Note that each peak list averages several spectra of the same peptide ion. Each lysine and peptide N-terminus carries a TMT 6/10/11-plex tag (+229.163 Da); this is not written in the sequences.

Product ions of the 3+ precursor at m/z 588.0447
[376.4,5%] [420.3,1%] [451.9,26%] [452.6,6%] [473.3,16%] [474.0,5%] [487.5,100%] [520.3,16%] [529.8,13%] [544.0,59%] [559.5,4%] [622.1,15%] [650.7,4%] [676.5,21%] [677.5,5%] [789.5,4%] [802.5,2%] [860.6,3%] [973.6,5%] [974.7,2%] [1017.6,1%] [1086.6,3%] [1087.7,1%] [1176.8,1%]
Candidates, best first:
1. KPFAAIVGGSK (confidence 0.99)
PTMs: only the fixed ones; Calculated mass: 1761.1121 Da; Bond coverage: 6 of 10
Annotation: y1 (376.4), y3 (520.3), y5 (676.5), y6 (789.5), y7 (860.6), b4++ (451.9), b5 (973.6), b5++ (487.5), b6 (1086.6), b6++ (544.0), b8++ (622.1), b9++ (650.7), y5 isotope (677.5), b5 isotope (974.7), b6 isotope (1087.7)

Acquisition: Sample from Zea mays. The peptide ions were fragmented by CID. The fragment scans are low resolution (about ±0.5 m/z).